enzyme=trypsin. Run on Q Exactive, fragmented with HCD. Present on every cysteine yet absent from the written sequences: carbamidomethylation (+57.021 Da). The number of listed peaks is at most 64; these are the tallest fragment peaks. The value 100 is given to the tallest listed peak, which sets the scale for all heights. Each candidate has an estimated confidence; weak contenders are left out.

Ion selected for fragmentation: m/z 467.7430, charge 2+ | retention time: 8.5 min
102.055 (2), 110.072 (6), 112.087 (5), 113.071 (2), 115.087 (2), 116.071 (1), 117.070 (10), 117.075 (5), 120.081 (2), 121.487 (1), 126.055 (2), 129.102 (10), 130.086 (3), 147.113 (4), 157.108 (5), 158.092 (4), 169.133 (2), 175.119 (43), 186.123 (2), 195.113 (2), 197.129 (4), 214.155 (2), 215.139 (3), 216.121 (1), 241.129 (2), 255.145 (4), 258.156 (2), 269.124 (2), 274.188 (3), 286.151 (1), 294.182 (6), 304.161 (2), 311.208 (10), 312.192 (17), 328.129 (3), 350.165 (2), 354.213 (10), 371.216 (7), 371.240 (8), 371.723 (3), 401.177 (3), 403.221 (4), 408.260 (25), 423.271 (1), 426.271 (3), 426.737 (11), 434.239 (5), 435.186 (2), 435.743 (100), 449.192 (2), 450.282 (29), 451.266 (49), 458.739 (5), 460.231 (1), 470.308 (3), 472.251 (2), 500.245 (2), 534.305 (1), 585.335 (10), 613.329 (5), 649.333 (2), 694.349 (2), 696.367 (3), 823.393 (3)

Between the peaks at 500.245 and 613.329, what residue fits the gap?
Gap: 113.084 | Match: leucine or isoleucine (L/I) | Residue mass: 113.084

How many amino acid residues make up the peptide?
Its length is 7 residues.

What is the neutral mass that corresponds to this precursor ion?
933.471 Da, found by subtracting 1.00728 from the m/z and multiplying the difference by 2.

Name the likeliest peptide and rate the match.
ERDVIM[Oxidation]R 0.99

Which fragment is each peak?
175.119: y1; 534.305: y4; 649.333: y5; 403.221: y6^2+; 286.151: b2; 401.177: b3; 500.245: b4; 613.329: b5; 157.108: y1-H2O; 158.092: y1-NH3; 371.240: y3-CH4SO; 470.308: y4-CH4SO; 269.124: b2-NH3; 696.367: b6-CH4SO; 102.055: a1; 258.156: a2; 472.251: a4; 585.335: a5; 435.743: parent-CH4SO^2+; 458.739: parent-H2O^2+; 112.087: imm(R-NH3)

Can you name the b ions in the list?
b2, b3, b4 and b5.

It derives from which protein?
Eukaryotic initiation factor 4A-I (EIF4A1, P60842), residues 310 to 316; number of other genes with the same peptide: 1.